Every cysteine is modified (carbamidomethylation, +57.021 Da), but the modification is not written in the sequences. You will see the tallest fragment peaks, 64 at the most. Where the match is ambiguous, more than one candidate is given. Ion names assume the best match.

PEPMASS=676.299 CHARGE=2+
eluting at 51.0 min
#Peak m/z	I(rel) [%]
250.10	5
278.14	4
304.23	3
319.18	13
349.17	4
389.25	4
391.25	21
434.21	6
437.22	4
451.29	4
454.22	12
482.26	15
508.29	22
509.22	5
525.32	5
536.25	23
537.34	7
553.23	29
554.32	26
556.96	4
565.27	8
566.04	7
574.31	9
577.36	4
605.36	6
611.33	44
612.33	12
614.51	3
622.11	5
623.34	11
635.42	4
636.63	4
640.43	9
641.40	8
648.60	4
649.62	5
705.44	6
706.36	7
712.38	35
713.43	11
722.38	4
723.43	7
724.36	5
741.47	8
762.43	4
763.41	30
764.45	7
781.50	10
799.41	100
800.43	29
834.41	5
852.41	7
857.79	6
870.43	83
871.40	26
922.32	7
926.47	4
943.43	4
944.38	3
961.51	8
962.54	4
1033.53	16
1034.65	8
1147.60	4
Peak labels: 304.23 y2, 391.25 y3, 554.32 y4, 611.33 y5, 712.38 y6, 799.41 y7, 870.43 y8, 1033.53 y9, 1147.60 y10, 574.31 y10++, 319.18 b3, 482.26 b4, 553.23 b5, 640.43 b6, 741.47 b7, 961.51 b9, 852.41 y8-H2O, 508.29 y9-H2O++, 565.27 y10-H2O++, 623.34 b6-NH3, 723.43 b7-H2O, 943.43 b9-H2O, 454.22 a4, 525.32 a5, 536.25 b5-NH3 or y4-H2O, 781.50 y7-H2O or b8-NH3, 612.33 y5 isotope, 713.43 y6 isotope, 800.43 y7 isotope, 871.40 y8 isotope, 962.54 b9 isotope, 1034.65 y9 isotope
Sequence: GFNYASTGYSER, 0.99
PTMs: none
Formula: C59H82N16O21
Share of listed intensity explained: 77%
Organism: Mesomycoplasma hyopneumoniae

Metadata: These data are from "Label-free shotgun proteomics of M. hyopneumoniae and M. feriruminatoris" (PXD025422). The study's record names Mesomycoplasma hyopneumoniae 232 and Mycoplasma feriruminatoris. Sample conditions: strain: 232; material: cells; medium: Hayflick medium without glucose with 0.5% sodium pyruvate; time: 48 h growth. The protein sample was treated with trypsin for digestion. Tandem mass spectra were obtained on LTQ Orbitrap Velos by means of CID fragmentation. The fragment scans are low resolution (about ±0.5 m/z).